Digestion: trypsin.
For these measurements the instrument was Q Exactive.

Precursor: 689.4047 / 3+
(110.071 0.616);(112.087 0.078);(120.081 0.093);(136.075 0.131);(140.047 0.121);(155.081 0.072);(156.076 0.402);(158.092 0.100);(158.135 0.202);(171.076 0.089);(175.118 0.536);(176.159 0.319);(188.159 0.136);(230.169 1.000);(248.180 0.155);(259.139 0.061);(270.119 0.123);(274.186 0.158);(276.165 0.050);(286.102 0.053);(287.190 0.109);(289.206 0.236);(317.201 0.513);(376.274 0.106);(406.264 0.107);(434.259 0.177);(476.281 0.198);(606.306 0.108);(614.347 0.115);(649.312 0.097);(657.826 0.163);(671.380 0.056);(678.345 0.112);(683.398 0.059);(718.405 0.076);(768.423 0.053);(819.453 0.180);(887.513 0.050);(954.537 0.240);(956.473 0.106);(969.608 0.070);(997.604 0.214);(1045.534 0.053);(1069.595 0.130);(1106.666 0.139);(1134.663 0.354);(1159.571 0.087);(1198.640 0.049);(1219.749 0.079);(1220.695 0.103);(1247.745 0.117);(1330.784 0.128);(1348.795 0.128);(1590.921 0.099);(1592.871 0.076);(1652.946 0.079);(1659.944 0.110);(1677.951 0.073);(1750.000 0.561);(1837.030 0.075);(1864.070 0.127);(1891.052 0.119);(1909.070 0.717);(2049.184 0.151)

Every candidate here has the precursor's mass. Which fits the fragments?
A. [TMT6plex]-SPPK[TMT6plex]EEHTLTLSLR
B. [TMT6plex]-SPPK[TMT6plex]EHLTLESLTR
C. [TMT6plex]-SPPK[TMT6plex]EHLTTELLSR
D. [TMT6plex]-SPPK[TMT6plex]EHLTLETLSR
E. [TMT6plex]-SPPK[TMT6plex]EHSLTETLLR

Answer: B
Number of matched b and y ions: 7 for A, 16 for B, 12 for C, 14 for D and 9 for E.

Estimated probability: 0.99
Identified fragments: 110.071 imm H; 112.087 imm R-NH3; 158.092 y1-NH3; 175.118 y1; 230.169 whole tag; 259.139 y2-NH3; 276.165 y2; 289.206 a1; 317.201 b1; 476.281 y4; 683.398 p-H2O^3; 718.405 y6; 819.453 y7; 887.513 b12-NH3^2; 969.608 a5; 997.604 b5; 1069.595 y9; 1106.666 a6; 1134.663 b6; 1198.640 y10; 1219.749 a7; 1247.745 b7; 1330.784 b8-H2O; 1348.795 b8; 1590.921 b10; 1652.946 y12; 1659.944 b11-H2O; 1677.951 b11; 1750.000 y13